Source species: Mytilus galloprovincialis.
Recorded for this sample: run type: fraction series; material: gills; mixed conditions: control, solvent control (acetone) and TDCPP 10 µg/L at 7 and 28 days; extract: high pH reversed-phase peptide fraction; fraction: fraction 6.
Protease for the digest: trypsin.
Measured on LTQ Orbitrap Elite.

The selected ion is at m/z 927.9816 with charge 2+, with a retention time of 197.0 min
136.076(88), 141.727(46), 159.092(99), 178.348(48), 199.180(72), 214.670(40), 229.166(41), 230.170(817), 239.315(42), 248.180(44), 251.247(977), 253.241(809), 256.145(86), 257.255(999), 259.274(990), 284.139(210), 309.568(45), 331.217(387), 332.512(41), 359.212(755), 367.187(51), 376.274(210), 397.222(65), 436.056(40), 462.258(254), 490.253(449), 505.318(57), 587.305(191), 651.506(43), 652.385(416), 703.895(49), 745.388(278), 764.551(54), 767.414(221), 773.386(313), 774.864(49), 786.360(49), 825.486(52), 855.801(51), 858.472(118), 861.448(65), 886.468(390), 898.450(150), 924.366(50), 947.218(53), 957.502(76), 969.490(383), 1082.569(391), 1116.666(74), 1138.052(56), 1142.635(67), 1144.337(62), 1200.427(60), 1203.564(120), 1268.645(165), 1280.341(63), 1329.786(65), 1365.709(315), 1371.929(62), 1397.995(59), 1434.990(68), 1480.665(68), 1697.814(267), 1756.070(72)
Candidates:
* (+229.16)-EMPWLAMDFEK(+229.16), 0.99
Modifications: a TMT 6/10/11-plex tag on the N-terminus and a TMT 6/10/11-plex tag on K11
Formula: C80[13C]8H133N15[15N]2O22S2
Matched intensity: 54%
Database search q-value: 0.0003
Protein: protein-disulfide reductase (MGAL_10B069306, A0A8B6C4N8)
Organism: Mytilus galloprovincialis
Measured neutral mass: 1853.949 Da
Residues whose order the peaks leave open: none
Ion assignments:
  230.170 whole tag
  359.212 b1
  490.253 b2
  652.385 y3
  1082.569 y7
  886.468 b5
  331.217 a1
  969.490 y6
  1365.709 y9
  773.386 b4
  745.388 a4
  462.258 a2
  767.414 y4
  376.274 y1
  284.139 internal-PW
  587.305 b3
  1268.645 y8
  898.450 y5
  1203.564 b8
  858.472 a5
  159.092 imm. W
  256.145 internal-PW-CO
  957.502 b6
  397.222 internal-PWL
  505.318 y2